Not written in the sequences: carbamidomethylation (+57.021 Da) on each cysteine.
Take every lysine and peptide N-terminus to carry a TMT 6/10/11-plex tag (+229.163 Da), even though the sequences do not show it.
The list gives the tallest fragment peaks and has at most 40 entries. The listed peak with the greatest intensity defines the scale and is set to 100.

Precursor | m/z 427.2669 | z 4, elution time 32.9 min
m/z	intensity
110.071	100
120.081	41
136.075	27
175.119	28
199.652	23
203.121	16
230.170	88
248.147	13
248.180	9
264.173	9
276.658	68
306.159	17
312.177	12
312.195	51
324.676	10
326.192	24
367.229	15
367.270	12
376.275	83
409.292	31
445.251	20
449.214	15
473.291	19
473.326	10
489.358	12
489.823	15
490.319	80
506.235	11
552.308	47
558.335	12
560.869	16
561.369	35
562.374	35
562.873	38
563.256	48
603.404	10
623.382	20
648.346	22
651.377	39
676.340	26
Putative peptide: ELAGQPVHLKR
Match probability: 60%
Precursor neutral mass: 1705.038 Da
Peak identities: {"110.071": "imm(H)", "175.119": "y1", "230.170": "cleaved tag", "489.823": "y6 2+"}

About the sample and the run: Species: Mus musculus. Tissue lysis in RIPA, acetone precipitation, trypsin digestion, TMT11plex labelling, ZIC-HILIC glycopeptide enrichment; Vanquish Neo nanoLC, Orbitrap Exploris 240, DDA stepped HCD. Recorded for this sample: strain: C57BL/6N; sex: male and female mixed in TMT set. The enzyme used for digestion was trypsin. Recorded with HCD fragmentation (instrument: Orbitrap Exploris 240).